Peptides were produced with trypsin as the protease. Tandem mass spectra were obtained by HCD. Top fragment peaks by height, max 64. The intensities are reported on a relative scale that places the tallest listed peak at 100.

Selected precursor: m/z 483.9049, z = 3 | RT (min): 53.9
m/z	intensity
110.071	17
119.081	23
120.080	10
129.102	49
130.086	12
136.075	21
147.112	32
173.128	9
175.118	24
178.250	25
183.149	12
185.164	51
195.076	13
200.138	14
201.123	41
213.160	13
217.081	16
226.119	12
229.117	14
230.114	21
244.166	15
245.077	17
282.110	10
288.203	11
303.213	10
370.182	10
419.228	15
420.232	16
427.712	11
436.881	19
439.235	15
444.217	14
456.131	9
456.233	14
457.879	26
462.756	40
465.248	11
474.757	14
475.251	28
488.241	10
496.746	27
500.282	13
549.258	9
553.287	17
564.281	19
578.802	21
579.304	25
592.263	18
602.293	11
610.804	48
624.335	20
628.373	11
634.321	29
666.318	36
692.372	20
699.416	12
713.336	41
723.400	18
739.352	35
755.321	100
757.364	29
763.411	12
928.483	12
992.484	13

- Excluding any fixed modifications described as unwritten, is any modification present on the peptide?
  Yes, it bears oxidation on M10.

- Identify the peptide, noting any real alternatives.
  * TQDIDNAKEM[Oxidation]LR, probability 99%

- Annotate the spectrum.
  {"175.118": "y_1", "288.203": "y_2", "564.281": "y_4", "692.372": "y_5", "763.411": "y_6", "439.235": "y_7++", "992.484": "y_8", "496.746": "y_8++", "553.287": "y_9++", "610.804": "y_10++", "230.114": "b_2", "500.282": "y_4-CH4SO", "699.416": "y_6-CH4SO", "928.483": "y_8-CH4SO", "578.802": "y_10-CH4SO++", "602.293": "y_10-NH3++", "666.318": "y_11-NH3++", "579.304": "y_10-CH4SO++ 13C"}

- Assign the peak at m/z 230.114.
  For m/z 230.114, the assignment is b_2: the first 2 residues (TQ), charge 1+.